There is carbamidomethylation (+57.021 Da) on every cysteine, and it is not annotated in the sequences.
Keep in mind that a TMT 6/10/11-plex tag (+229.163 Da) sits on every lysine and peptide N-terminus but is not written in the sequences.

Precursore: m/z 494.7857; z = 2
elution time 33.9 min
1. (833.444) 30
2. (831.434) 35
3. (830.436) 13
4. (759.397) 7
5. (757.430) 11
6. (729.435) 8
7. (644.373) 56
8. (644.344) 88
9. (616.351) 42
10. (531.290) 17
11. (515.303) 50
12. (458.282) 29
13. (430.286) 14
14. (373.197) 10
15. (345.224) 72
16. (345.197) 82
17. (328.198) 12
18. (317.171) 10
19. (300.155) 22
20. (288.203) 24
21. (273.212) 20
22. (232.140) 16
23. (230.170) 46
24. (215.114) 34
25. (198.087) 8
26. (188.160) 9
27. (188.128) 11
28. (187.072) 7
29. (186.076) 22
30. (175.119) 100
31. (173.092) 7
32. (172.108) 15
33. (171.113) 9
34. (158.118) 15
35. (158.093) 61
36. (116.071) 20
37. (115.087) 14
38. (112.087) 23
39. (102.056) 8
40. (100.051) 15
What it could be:
- DLGEIGR	99%
Calculated mass: 987.5552 Da | Cleavages seen: 6 of 6 | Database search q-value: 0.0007 | Precursor neutral mass: 987.557 Da
Peak identities:
175.119 y1
232.140 y2
345.224 y3
531.290 y5
644.373 y6
345.197 b1
458.282 b2
515.303 b3
644.344 b4
757.430 b5
158.093 y1-NH3
215.114 y2-NH3
328.198 y3-NH3
430.286 a2
616.351 a4
729.435 a5
171.113 LG internal
187.072 GE internal
300.155 LGE internal
102.056 Imm-E
112.087 Imm-R-NH3
230.170 whole tag

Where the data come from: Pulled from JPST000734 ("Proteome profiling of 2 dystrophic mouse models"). organism=Mus musculus. Experimental condition: strain: C57BL/6 background; material: tibialis anterior muscle; health: mixed: healthy and Duchenne muscular dystrophy models; time: 16 weeks of age; multiplexed genotypes: wild type, mdx, mdx52 (3 mice each); fraction: IEF fraction 30. enzyme=trypsin. The instrument in this experiment was Q Exactive; ions were fragmented by HCD.